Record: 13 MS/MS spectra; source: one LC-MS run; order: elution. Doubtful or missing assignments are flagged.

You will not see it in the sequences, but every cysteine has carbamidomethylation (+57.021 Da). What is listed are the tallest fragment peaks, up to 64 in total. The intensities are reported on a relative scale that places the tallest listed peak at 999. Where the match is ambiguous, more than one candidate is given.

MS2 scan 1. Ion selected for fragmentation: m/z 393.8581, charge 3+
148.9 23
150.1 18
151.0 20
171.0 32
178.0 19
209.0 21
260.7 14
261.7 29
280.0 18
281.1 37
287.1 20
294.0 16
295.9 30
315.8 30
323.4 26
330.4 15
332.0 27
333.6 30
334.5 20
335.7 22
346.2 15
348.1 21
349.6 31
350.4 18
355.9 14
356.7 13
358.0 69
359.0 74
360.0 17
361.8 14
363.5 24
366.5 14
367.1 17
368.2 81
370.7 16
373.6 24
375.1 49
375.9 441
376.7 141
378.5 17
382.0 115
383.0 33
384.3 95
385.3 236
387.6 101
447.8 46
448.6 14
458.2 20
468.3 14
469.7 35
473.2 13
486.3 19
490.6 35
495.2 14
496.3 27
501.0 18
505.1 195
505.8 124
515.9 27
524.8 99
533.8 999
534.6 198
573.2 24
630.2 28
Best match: IGDTYGSTTHK, probability 95%
Calculated monoisotopic mass: 1178.5568 Da; Cleavages seen: 5 of 10; Precursor neutral mass: 1178.552 Da
Assignments: 385.3 is y3; 315.8 is y6^2; 447.8 is y8^2; 505.1 is y9^2; 533.8 is y10^2; 368.2 is y3-NH3; 524.8 is y10-H2O^2

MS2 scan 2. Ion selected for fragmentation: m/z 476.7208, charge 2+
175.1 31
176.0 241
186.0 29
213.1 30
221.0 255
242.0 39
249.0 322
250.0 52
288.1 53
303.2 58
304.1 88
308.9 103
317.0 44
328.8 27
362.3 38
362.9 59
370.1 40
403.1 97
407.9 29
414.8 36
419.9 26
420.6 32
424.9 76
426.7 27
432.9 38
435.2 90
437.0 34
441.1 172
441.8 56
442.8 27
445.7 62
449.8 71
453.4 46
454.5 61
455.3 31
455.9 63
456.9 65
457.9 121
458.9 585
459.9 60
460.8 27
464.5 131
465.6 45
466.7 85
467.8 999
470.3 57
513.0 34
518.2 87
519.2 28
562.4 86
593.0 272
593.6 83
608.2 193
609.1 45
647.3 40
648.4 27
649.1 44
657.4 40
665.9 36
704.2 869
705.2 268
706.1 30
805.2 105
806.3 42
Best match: FTGEDVER, probability 98%
Calculated monoisotopic mass: 951.4298 Da; Cleavages seen: 6 of 7; Precursor neutral mass: 951.427 Da
Assignments: 175.1 is y1; 304.1 is y2; 518.2 is y4; 647.3 is y5; 704.2 is y6; 805.2 is y7; 249.0 is b2; 435.2 is b4; 288.1 is b3-H2O; 221.0 is a2; 403.1 is y3 or y7^2; 467.8 is p-H2O^2; 519.2 is y4+i; 705.2 is y6+i; 806.3 is y7+i

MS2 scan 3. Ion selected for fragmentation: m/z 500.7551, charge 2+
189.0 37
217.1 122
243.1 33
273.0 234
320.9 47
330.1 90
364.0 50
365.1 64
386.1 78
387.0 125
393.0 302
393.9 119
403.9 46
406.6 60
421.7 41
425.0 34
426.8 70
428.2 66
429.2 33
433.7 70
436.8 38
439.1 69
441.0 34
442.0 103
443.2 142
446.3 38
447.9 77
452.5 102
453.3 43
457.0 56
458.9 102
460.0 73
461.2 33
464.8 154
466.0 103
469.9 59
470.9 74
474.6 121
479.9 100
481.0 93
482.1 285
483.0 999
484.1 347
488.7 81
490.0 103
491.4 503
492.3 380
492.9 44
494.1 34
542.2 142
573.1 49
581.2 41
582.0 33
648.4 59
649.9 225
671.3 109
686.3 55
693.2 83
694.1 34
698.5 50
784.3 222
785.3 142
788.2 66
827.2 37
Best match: SELENPGVR, probability 60% or something else, probability 40%
Precursor neutral mass: 999.496 Da
Assignments: 428.2 is y4; 542.2 is y5; 671.3 is y6; 784.3 is y7; 393.0 is y7^2; 217.1 is b2; 330.1 is b3; 573.1 is b5; 189.0 is a2; 491.4 is p-H2O^2; 785.3 is y7+i

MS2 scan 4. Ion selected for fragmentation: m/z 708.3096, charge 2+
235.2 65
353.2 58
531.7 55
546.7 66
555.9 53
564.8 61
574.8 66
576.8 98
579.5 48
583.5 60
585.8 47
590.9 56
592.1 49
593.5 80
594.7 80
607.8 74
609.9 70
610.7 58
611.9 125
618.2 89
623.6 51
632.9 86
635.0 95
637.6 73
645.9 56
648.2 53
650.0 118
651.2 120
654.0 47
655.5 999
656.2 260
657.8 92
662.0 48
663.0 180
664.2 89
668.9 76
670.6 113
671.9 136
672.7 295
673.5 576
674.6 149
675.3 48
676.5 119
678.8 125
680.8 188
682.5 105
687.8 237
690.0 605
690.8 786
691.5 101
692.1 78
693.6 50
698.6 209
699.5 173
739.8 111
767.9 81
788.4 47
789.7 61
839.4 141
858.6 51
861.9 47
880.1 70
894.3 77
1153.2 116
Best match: unknown
Precursor neutral mass: 1414.605 Da

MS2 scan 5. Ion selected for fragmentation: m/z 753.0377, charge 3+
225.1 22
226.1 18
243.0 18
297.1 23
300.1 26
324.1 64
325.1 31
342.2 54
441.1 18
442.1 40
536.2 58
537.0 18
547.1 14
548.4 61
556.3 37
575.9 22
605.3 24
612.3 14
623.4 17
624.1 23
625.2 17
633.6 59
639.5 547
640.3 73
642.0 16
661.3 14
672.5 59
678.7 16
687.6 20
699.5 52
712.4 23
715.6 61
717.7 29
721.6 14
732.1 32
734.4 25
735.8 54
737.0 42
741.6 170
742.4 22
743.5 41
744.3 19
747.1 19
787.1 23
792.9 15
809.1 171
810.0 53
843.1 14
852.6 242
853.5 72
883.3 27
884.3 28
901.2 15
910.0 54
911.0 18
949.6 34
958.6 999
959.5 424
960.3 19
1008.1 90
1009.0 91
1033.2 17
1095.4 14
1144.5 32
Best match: QNVPDSPYFNPDNNVGVKPR, probability 99%
Calculated monoisotopic mass: 2256.0923 Da; Cleavages seen: 8 of 19; Protein: Peptidase S1 domain-containing protein (PIBRA_LOCUS4346, A0A9P0TE72); Precursor neutral mass: 2256.091 Da
Assignments: 556.3 is y5; 548.4 is y10^2; 605.3 is y11^2; 809.1 is y14^2; 852.6 is y15^2; 910.0 is y16^2; 958.6 is y17^2; 639.5 is y17^3; 1008.1 is y18^2; 342.2 is b3; 225.1 is b2-H2O; 536.2 is b5-H2O; 884.3 is b8-NH3; 1144.5 is b10-H2O; 537.0 is b5-H2O+i

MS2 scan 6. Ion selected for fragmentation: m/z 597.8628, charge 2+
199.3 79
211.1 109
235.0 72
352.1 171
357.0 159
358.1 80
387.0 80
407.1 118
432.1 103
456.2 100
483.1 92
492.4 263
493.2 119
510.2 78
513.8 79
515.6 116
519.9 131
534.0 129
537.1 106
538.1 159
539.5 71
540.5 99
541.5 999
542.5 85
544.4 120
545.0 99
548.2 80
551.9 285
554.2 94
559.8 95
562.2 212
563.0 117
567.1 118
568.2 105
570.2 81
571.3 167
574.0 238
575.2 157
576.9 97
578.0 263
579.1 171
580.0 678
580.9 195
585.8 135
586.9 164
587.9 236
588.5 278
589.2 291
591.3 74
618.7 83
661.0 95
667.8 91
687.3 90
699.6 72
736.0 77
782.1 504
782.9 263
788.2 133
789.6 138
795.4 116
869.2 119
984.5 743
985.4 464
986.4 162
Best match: LPPVTLSIAGAR, probability 25% or something else, probability 75%
Precursor neutral mass: 1193.711 Da
Assignments: 687.3 is y7; 984.5 is y10; 541.5 is y11^2; 211.1 is b2; 589.2 is p-H2O^2; 985.4 is y10+i

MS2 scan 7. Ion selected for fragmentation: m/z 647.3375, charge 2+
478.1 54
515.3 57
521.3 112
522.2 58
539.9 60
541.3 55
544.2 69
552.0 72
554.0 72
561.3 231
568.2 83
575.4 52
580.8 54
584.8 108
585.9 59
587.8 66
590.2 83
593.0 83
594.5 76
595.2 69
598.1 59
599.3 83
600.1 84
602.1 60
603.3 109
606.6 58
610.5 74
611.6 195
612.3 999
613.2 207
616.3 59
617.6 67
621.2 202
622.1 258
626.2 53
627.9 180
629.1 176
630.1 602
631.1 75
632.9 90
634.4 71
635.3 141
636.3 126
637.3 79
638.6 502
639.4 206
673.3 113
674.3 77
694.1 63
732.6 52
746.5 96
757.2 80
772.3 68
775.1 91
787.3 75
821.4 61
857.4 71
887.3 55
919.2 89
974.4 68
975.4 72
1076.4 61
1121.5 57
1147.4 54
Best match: ATFSDVENLVAK, probability 98%
Calculated monoisotopic mass: 1292.6612 Da; Cleavages seen: 4 of 11; Protein: Glycogen debranching enzyme (PMACD_LOCUS840, A0A821LNN5); Precursor neutral mass: 1292.660 Da
Assignments: 673.3 is y6; 772.3 is y7; 974.4 is y9; 1121.5 is y10; 561.3 is y10^2; 621.2 is b6; 603.3 is b6-H2O; 638.6 is p-H2O^2

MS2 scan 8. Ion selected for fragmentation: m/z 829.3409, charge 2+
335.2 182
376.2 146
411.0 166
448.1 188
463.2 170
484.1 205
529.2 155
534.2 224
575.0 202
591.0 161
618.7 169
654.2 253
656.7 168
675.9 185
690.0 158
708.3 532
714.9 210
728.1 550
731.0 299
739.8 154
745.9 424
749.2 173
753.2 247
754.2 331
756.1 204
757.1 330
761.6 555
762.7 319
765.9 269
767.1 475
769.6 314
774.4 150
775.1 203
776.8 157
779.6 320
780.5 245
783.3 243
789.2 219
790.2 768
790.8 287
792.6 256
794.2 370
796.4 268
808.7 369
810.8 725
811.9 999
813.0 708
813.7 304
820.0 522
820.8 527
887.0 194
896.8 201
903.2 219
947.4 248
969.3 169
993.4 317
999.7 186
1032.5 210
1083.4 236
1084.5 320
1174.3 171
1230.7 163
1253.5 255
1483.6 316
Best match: DCEGINNEFMLCR, probability 45% or something else, probability 55%
Precursor neutral mass: 1656.667 Da
Assignments: 335.2 is y2; 448.1 is y3; 969.3 is y7; 1083.4 is y8; 1253.5 is y10; 575.0 is b5; 1483.6 is b12; 708.3 is y5-H2O; 820.0 is p-H2O^2

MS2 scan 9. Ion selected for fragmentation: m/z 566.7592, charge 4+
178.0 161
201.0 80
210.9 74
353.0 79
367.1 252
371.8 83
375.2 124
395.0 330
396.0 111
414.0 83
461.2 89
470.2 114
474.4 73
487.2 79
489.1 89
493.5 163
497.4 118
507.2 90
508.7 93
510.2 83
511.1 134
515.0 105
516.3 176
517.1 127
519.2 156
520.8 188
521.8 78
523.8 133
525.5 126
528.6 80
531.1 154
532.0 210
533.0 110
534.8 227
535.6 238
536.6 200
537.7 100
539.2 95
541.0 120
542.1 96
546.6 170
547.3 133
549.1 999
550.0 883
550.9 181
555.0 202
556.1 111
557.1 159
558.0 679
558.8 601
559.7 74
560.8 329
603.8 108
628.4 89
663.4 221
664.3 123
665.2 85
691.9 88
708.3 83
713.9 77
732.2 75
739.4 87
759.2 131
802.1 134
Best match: unknown
Precursor neutral mass: 2263.008 Da

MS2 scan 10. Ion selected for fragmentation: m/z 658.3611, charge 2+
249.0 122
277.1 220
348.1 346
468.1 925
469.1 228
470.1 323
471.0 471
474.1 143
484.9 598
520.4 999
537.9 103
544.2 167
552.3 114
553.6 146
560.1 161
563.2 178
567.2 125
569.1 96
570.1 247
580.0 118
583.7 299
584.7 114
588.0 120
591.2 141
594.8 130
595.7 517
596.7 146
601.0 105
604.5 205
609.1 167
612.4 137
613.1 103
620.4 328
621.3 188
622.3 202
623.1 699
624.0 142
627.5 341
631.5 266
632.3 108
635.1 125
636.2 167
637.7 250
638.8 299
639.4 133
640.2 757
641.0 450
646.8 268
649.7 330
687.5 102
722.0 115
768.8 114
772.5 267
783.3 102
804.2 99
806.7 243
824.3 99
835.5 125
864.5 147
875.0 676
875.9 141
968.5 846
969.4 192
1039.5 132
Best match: FEAPVLNAWIR, probability 45% or something else, probability 55%
Precursor neutral mass: 1314.708 Da
Assignments: 474.1 is y3; 772.5 is y6; 968.5 is y8; 484.9 is y8^2; 1039.5 is y9; 520.4 is y9^2; 277.1 is b2; 348.1 is b3; 544.2 is b5; 249.0 is a2; 649.7 is p-H2O^2; 969.4 is y8+i

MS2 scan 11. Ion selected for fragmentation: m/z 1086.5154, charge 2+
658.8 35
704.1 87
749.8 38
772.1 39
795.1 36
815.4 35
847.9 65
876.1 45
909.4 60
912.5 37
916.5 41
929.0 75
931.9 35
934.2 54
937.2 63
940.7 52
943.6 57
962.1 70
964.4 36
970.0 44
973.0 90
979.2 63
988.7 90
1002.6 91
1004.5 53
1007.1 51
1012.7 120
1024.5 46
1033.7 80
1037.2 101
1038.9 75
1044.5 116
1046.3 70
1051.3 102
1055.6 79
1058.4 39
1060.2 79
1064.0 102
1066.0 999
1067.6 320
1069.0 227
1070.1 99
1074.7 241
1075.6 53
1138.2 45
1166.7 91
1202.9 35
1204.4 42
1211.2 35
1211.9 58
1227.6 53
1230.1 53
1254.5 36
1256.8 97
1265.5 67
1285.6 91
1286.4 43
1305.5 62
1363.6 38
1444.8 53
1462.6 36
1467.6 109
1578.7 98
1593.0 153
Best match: no reliable match
Precursor neutral mass: 2171.016 Da

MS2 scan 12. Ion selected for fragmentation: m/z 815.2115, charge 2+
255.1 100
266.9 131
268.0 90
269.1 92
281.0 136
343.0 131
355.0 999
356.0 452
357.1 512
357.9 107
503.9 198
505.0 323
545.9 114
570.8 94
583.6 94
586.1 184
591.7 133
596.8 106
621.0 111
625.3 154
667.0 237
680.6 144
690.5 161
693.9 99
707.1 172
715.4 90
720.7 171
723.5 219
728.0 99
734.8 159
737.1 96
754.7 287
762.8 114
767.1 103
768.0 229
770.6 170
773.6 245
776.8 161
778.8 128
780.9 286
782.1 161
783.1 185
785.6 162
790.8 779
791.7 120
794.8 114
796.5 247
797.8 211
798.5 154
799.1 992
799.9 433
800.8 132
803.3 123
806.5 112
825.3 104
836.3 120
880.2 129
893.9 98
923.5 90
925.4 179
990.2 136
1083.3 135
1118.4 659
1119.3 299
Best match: unidentified
Precursor neutral mass: 1628.408 Da

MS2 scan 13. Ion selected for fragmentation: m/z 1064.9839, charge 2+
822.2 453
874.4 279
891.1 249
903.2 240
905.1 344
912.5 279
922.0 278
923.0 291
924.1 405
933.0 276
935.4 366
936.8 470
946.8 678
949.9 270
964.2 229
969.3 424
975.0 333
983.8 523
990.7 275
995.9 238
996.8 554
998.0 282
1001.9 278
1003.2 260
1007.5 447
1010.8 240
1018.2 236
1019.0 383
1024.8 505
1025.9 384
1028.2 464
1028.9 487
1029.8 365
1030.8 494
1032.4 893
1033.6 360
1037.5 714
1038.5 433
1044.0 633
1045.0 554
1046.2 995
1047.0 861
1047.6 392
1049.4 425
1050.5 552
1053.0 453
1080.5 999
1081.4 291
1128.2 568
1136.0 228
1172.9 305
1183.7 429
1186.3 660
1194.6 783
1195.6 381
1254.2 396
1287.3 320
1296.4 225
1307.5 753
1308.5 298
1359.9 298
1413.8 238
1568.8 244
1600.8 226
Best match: ACCWMLLNPEAMASVFTK, probability 55% or something else, probability 45%
Precursor neutral mass: 2127.953 Da
Assignments: 1080.5 is y10; 1194.6 is y11; 1307.5 is y12; 822.2 is b6; 935.4 is b7; 1049.4 is b8; 1032.4 is b8-NH3; 1081.4 is y10+i; 1195.6 is y11+i; 1308.5 is y12+i

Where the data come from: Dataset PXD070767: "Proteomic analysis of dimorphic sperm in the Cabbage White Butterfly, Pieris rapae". Sample species: Pieris rapae rapae. Sample details: health: wild-caught adult male. Enzyme: trypsin. Which instrument and fragmentation? Orbitrap Fusion Lumos and CID. Low-resolution MS/MS; allow 0.5 m/z on fragment masses.